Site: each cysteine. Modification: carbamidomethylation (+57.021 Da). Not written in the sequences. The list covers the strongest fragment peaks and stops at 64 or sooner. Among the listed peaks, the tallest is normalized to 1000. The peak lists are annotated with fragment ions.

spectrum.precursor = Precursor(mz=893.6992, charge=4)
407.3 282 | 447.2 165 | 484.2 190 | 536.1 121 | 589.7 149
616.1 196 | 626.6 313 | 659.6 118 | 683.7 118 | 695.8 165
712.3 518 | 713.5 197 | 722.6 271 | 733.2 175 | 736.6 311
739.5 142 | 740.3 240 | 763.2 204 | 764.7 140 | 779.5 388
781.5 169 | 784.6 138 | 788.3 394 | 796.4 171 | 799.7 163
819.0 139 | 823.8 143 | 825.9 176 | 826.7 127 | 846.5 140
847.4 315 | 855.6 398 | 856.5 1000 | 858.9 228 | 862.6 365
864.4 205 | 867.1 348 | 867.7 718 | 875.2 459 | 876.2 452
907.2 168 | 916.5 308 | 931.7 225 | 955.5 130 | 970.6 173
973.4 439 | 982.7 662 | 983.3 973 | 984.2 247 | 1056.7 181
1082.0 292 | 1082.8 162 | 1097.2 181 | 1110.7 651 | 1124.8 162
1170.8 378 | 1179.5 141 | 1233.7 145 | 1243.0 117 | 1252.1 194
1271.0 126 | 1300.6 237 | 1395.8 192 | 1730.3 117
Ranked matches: none found
Neutral mass: 3570.768 Da

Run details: Protein digestion was performed with trypsin. Source instrument: LTQ Orbitrap. The fragment scans are low resolution (about ±0.5 m/z).